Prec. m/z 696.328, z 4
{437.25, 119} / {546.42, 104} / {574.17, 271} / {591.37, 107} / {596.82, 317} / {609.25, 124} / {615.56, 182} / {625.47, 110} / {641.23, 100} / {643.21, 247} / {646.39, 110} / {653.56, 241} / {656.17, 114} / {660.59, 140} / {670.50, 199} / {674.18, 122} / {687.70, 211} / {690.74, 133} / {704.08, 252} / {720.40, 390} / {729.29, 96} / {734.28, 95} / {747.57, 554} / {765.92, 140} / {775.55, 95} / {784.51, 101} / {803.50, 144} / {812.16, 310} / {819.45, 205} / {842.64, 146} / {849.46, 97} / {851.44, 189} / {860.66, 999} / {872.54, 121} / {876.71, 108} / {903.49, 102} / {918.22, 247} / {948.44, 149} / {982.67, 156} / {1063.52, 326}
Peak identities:
| m/z | ion |
|---|---|
| 860.66 | y(15)²⁺ |
| 747.57 | y(13)²⁺ |
| 720.40 | b(6) |
| 1063.52 | b(9) |
| 596.82 | y(10)²⁺ |
| 812.16 | y(14)²⁺ |
| 704.08 | y(12)²⁺ |
| 918.22 | y(16)²⁺ |
| 653.56 | y(11)²⁺ |
| 819.45 | b(7) |
| 982.67 | y(17)²⁺ |
| 948.44 | b(8) |
| 437.25 | b(3) |
| 591.37 | b(5) |
| 546.42 | y(9)²⁺ |
| 903.49 | y(7)-NH3 |
Best hit: (+57.02)-HLEPGEVEDPESTITGNPAEYRER
Reliability: uncertain
Runners-up: H(+57.02)LEPGEVEDPESTITGNPAEYRER, outside chance; HLE(+57.02)PGEVEDPESTITGNPAEYRER, outside chance
The doubt is over which residue is modified.

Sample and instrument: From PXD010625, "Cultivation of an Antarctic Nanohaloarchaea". Experimental condition: run type: fraction series; organism: Candidatus Nanohaloarchaeum antarcticus with Halorubrum lacusprofundi (enrichment co-culture); material: cells (whole cell protein extract); extract: SDS-PAGE gel slice, in-gel trypsin digest; fraction: gel slice 95-175 kDa. The digesting enzyme was trypsin. The peptides were measured on Orbitrap Fusion Lumos. Expect fragment mass errors of up to 0.5 m/z.